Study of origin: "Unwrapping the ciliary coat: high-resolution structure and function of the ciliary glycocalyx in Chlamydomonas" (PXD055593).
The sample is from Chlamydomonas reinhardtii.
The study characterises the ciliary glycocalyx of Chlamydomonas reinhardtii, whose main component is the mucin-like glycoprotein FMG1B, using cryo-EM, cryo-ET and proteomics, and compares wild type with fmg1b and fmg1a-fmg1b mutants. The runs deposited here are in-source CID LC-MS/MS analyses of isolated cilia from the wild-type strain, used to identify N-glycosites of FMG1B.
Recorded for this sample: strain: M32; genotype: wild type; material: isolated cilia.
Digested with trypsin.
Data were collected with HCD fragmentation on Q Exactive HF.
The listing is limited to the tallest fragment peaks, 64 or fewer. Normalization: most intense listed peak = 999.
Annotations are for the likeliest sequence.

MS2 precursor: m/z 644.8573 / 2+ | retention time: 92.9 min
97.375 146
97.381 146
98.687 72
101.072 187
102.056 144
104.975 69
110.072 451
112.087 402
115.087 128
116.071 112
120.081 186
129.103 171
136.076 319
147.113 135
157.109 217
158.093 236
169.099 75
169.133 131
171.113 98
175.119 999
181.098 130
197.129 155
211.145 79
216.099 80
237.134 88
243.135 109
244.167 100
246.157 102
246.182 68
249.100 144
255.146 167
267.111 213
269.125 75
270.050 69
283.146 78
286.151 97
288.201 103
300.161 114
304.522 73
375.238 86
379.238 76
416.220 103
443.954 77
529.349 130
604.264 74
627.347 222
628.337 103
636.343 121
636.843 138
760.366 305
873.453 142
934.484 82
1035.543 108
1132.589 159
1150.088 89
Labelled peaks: y1 +R 175.12; y4 +IIQ 529.35; y7 +FEE 934.48; y8 +T 1035.54; y9 +P 1132.59; b6 760.37; b7 +I 873.45; y1-H2O 157.11; y1-NH3 158.09; y2-NH3 286.15; b2-NH3 237.13; precursor-NH3++ 636.34; int. PTFEE 604.26; imm Q 101.07; imm E 102.06; imm R-NH3 112.09; imm F 120.08; precursor-NH3++ iso1 636.84
Match: RPTFEEIIQR - 99%
Modified residues: none
Share of listed intensity explained: 45%
Cleavages seen: 6 of 9
From protein: Protein kinase domain-containing protein (CHLRE_03g168150v5, A0A2K3DWW9)
Measured neutral mass: 1287.700 Da